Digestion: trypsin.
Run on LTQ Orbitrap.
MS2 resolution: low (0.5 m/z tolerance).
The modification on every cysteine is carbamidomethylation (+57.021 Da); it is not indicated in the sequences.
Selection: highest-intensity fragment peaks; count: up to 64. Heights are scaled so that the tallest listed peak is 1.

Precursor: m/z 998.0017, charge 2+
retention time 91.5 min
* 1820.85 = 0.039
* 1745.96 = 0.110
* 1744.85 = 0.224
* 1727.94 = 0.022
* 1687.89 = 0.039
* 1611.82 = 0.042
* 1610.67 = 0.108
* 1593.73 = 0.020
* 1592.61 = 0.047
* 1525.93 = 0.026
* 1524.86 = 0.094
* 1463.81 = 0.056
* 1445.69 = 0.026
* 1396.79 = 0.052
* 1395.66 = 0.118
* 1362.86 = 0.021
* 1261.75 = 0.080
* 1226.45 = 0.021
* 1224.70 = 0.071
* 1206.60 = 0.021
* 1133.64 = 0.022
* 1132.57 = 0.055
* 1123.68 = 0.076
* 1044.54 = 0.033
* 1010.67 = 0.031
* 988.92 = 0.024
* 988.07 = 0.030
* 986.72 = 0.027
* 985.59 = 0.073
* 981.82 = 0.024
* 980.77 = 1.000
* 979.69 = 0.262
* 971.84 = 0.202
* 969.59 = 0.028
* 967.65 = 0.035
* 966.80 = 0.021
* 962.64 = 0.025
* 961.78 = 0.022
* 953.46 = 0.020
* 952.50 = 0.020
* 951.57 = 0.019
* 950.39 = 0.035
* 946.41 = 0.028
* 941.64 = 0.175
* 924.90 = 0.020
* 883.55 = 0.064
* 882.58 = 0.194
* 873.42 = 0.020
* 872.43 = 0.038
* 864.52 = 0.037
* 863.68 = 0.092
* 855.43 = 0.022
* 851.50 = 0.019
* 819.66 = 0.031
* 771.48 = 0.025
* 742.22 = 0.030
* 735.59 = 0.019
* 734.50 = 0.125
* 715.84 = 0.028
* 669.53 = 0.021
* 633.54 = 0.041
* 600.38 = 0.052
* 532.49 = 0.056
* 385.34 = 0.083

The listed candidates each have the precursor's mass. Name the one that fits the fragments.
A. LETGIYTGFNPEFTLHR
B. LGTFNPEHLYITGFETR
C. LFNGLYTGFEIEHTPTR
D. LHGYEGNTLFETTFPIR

LHGYEGNTLFETTFPIR, candidate D. For the b and y ions, the match counts are 2 for A, 3 for B, 2 for C and 24 for D.

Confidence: very high, 99%
Ion assignments: {"1744.85": "y15", "941.64": "y16^2+", "734.50": "y6", "1395.66": "y12", "1745.96": "y15 isotope", "1610.67": "b14", "1524.86": "y13", "863.68": "y7", "385.34": "y3", "1261.75": "b11", "1123.68": "y9", "985.59": "b9", "1224.70": "y10", "1463.81": "b13", "532.49": "y4", "1132.57": "b10", "1396.79": "y12 isotope", "600.38": "b5", "1611.82": "b14 isotope", "633.54": "y5", "1687.89": "y14", "1820.85": "b16", "872.43": "b8", "864.52": "y7 isotope", "967.65": "b9-H2O", "1010.67": "y8", "986.72": "b9 isotope", "1525.93": "y13 isotope", "1445.69": "b13-H2O", "771.48": "b7", "855.43": "b8-NH3", "1133.64": "b10 isotope", "1727.94": "y15-NH3", "1362.86": "b12", "873.42": "b8 isotope", "735.59": "y6 isotope"}